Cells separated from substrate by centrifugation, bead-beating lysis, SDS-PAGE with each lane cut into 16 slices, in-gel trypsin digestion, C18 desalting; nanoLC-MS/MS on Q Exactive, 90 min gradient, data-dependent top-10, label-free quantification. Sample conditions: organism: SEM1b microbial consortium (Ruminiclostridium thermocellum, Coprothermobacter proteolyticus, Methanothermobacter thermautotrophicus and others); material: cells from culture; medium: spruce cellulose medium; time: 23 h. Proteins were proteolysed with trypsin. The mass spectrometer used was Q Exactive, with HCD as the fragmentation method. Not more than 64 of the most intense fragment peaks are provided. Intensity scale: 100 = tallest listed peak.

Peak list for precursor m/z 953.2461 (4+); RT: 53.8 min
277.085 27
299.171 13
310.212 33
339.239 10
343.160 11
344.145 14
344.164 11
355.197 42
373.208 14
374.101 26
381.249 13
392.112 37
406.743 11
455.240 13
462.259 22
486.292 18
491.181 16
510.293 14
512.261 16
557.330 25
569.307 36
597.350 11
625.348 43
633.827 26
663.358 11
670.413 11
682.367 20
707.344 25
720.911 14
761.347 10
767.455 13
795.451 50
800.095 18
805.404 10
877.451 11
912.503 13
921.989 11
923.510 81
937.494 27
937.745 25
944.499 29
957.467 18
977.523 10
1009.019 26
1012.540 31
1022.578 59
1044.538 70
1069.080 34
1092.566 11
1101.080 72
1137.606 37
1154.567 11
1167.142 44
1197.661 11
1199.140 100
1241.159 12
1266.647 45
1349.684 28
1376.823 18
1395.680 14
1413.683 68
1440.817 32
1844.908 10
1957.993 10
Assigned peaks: y3 373.208 | y4 486.292 | y5 557.330 | y6 670.413 | y13 1440.817 | y13++ 720.911 | y17++ 944.499 | y18++ 1009.019 | y19++ 1044.538 | y20++ 1101.080 | y22++ 1199.140 | b4 455.240 | b5 512.261 | b6 625.348 | b7 682.367 | b8 795.451 | b9 923.510 | b9++ 462.259 | b10 1022.578 | b11 1137.606 | b11++ 569.307 | b12 1266.647 | b12++ 633.827 | b13 1413.683 | b13++ 707.344 | b15++ 805.404 | y3-H2O 355.197 | y13-CH4SO 1376.823 | y17-CH4SO++ 912.503 | y19-CH4SO++ 1012.540 | y20-CH4SO++ 1069.080 | y20-NH3++ 1092.566 | y22-CH4SO++ 1167.142 | b13-CH4SO 1349.684 | b13-H2O 1395.680 | a6 597.350 | a8 767.455 | int EM[Oxidation] 277.085 | int GLQ 299.171 | int PVI 310.212 | int PLK 339.239 | int QVD 343.160 | int VDE 344.145 | int M[Oxidation]PV 344.164 | int DEM[Oxidation]-H2O 374.101 | int PVIA 381.249 | int DEM[Oxidation] 392.112 | int VDEM[Oxidation] 491.181 | int PVIAE 510.293
Top hit: FLGHGIGLQVDEM[Oxidation]PVIAEGFNEPLKEGM[Oxidation]VLALEPK
Posterior probability: 0.99
Next best: none
Mods: oxidation on M13 and oxidation on M28
Precursor error: +3.5 ppm
Intensity explained: 88%
Backbone bonds with an ion: 19 of 34
Source protein: Peptidase M24 (Cthe_0541, A3DCU8)
Residues: 327-361
Protein's organism: Acetivibrio thermocellus
Order not fixed by the main ion series: F1-H4, P14-V15, G19-E22, P23-V29, E33-K35